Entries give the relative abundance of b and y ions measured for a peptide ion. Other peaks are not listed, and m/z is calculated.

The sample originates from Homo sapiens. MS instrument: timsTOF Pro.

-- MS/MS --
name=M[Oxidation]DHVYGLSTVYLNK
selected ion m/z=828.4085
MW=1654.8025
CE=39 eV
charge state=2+
mass | I(rel) | Annotation
261.156 | 99 | y2
374.240 | 86 | y3
400.129 | 94 | b3
499.197 | 94 | b4
537.303 | 100 | y4
662.260 | 79 | b5
719.282 | 46 | b6
737.419 | 33 | y6
832.366 | 32 | b7
937.535 | 52 | y8
994.557 | 62 | y9
1119.514 | 25 | b10
1157.620 | 27 | y10
1256.688 | 49 | y11
1395.661 | 46 | b12
1508.774 | 62 | y13

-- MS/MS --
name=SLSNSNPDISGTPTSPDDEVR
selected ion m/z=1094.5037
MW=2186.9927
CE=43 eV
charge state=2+
mass | I(rel) | Annotation
274.187 | 72 | y2
288.155 | 70 | b3
402.198 | 89 | b4
403.230 | 37 | y3
489.230 | 42 | b5
518.257 | 72 | y4
603.273 | 36 | b6
633.284 | 54 | y5
700.326 | 30 | b7
730.337 | 67 | y6
815.353 | 83 | b8
817.369 | 59 | y7
928.437 | 59 | b9
1015.469 | 47 | y9
1072.491 | 54 | b11
1116.517 | 66 | y10
1173.538 | 76 | y11
1260.570 | 100 | y12
1371.639 | 66 | b14
1585.734 | 34 | y15

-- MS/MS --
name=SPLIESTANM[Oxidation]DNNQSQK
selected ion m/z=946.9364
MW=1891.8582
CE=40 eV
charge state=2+
mass | I(rel) | Annotation
298.176 | 69 | b3
362.203 | 58 | y3
411.260 | 84 | b4
490.262 | 57 | y4
627.335 | 12 | b6
718.348 | 77 | y6
980.410 | 27 | y8
1060.498 | 90 | b10
1165.490 | 57 | y10
1266.538 | 100 | y11
1482.613 | 45 | y13

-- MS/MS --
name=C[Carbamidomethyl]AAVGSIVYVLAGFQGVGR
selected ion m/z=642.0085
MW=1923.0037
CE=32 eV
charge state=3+
mass | I(rel) | Annotation
232.075 | 89 | b2
303.112 | 64 | b3
331.209 | 62 | y3
388.230 | 100 | y4
546.234 | 61 | b6
659.318 | 37 | b7
720.379 | 83 | y7
758.387 | 32 | b8
791.416 | 62 | y8
904.500 | 54 | y9
921.450 | 26 | b9
1003.568 | 21 | y10
1020.518 | 40 | b10
1166.632 | 31 | y11

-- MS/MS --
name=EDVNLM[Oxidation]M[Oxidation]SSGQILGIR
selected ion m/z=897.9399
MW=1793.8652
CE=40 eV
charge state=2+
mass | I(rel) | Annotation
288.203 | 66 | y2
344.145 | 94 | b3
345.224 | 78 | y3
458.188 | 71 | b4
458.309 | 100 | y4
571.272 | 62 | b5
571.393 | 31 | y5
718.308 | 45 | b6
756.473 | 47 | y7
843.505 | 45 | y8
865.343 | 30 | b7
930.537 | 61 | y9
952.375 | 38 | b8
1077.572 | 29 | y10
1224.487 | 51 | b11
1224.608 | 52 | y11
1337.692 | 13 | y12
1450.655 | 29 | b13

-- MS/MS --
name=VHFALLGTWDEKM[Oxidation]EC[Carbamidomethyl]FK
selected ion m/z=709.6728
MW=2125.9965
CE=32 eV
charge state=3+
mass | I(rel) | Annotation
237.135 | 64 | b2
294.181 | 23 | y2
384.203 | 100 | b3
429.696 | 36 | y6++
454.212 | 18 | y3
455.240 | 33 | b4
494.217 | 23 | y7++
551.731 | 35 | y8++
568.324 | 28 | b5
583.254 | 18 | y4
635.317 | 32 | b11++
644.770 | 21 | y9++
681.408 | 42 | b6
695.294 | 48 | y10++
723.805 | 22 | y11++
730.290 | 33 | y5
738.430 | 13 | b7
780.347 | 28 | y12++
836.889 | 23 | y13++
837.403 | 25 | b14++
839.477 | 31 | b8
858.385 | 37 | y6
872.408 | 47 | y14++
945.942 | 83 | y15++
987.427 | 13 | y7
1014.471 | 47 | y16++
1025.557 | 34 | b9
1102.454 | 22 | y8
1389.581 | 25 | y10
1446.603 | 41 | y11

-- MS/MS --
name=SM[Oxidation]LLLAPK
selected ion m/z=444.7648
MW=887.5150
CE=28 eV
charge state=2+
mass | I(rel) | Annotation
235.075 | 35 | b2
244.166 | 32 | y2
315.203 | 100 | y3
348.159 | 79 | b3
428.287 | 65 | y4
461.243 | 79 | b4
541.371 | 59 | y5
654.455 | 73 | y6